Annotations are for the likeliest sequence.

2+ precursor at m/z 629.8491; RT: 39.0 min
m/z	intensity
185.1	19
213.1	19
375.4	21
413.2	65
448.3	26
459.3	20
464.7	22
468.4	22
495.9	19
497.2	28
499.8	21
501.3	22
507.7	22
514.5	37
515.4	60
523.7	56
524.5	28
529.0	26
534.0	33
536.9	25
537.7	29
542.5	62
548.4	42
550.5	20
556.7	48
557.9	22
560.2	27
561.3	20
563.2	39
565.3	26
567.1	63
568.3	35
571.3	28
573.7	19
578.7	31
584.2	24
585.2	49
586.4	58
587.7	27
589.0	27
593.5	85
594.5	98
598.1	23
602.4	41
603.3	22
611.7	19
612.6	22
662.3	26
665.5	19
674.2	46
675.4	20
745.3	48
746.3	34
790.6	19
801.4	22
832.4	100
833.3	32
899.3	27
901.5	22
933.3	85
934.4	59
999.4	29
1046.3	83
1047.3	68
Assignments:
a2 185.1
b2 213.1
y10^2+ 523.7
y5 560.2
b6 585.2
y6 674.2
y6 isotope 675.4
y7 745.3
y8 832.4
y8 isotope 833.3
y9 933.3
y9 isotope 934.4
b10 999.4
y10 1046.3
y10 isotope 1047.3
Best hit: LVLTSANGQDIK (very high, 99%)
Modified residues: none
Formula: C54H95N15O19
Calculated mass: 1257.6929 Da
Bonds covered: 7 of 11
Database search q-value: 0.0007
Protein match: Flagellin (fliC, Q88ES5)

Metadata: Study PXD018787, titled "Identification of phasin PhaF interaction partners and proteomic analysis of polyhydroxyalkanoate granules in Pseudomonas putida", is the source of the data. Taxon: Pseudomonas putida KT2440. Proteins were proteolysed with trypsin. Acquired on LTQ Orbitrap Velos with CID. Fragment tolerance: 0.5 m/z.